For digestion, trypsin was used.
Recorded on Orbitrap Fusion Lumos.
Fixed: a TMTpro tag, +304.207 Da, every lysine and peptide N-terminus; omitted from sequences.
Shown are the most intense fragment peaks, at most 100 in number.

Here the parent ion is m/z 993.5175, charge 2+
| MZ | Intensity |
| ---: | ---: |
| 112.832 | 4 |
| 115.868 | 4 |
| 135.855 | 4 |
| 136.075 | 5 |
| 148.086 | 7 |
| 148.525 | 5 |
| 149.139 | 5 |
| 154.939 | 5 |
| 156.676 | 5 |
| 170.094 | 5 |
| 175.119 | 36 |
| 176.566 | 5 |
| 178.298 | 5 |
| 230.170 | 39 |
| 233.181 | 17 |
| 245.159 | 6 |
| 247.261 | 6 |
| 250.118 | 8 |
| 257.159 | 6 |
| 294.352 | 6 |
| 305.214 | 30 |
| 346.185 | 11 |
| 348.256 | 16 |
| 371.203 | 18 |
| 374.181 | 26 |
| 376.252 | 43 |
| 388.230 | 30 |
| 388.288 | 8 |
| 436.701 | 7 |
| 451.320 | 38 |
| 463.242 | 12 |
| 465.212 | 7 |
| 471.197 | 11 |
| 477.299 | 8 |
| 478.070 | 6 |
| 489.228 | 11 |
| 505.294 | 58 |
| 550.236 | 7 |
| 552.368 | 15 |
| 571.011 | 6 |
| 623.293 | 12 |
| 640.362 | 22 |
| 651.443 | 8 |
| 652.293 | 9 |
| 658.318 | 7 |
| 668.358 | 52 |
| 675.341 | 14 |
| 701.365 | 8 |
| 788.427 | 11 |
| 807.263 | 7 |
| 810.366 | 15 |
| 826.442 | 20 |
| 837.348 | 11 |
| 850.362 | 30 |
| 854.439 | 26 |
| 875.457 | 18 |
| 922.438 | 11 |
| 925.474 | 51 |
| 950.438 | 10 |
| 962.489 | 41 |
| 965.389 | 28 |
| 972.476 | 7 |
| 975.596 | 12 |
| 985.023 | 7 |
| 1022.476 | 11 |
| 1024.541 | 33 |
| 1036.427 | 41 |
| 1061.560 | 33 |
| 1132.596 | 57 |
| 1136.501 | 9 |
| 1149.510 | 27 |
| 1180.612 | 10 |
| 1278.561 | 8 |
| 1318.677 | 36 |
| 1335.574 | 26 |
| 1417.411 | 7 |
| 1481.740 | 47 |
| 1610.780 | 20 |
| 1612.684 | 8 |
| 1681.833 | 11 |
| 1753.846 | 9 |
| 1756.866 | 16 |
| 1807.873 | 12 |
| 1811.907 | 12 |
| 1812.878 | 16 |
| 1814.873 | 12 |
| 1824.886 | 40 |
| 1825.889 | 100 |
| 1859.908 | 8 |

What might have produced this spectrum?
AEYWAVSSLTGENVR (confident)

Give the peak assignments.
136.08: Imm-Y, 175.12: y1, 257.16: y2-NH3, 305.21: cleaved tag, 348.26: a1, 371.20: y3-NH3, 376.25: b1, 388.23: y3, 477.30: a2, 505.29: b2, 640.36: a3, 658.32: y6-NH3, 668.36: b3, 675.34: y6, 788.43: y7, 826.44: a4, 854.44: b4, 875.46: y8, 925.47: b5, 962.49: y9, 1024.54: b6, 1061.56: y10, 1132.60: y11, 1318.68: y12, 1481.74: y13, 1610.78: y14, 1811.91: b14